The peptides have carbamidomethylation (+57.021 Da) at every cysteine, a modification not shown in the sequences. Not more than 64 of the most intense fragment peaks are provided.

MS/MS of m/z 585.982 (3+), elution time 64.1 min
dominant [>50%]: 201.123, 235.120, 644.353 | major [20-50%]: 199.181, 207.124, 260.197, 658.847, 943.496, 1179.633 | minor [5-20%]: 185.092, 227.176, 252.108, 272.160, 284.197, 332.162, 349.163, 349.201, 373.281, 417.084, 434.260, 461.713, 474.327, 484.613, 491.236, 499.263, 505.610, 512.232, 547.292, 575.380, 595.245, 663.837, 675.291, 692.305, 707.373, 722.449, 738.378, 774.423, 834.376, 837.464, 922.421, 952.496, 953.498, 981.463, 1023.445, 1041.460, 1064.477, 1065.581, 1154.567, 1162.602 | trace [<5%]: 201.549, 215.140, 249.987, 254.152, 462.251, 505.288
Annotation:
- b2, 201.123
- y10, 1179.633
- y2, 260.197
- y11 2+, 658.847
- y6, 722.449
- internal-PHN, 349.163
- y8 isotope, 953.498
- y7, 837.464
- y12 2+, 707.373
- y4, 474.327
- y10-NH3, 1162.602
- y5, 575.380
- y8, 952.496
- y9, 1065.581
- internal-PHNLDD, 692.305
- y3, 373.281
- b3, 272.160
- b3-H2O, 254.152
Top hit: TVAAPHNLDDFTTLLK - confident
PTMs: none | Formula: C79H126N20O25 | Share of listed intensity explained: 38% | Cleavages seen: 13 of 15 | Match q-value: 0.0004 | Peptide ends: one end was not made by the enzyme

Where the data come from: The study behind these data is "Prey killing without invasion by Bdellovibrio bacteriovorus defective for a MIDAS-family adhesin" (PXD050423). Enzymatic digestion was performed using trypsin. The peptide ions were fragmented by HCD; the mass spectrometer was Q Exactive.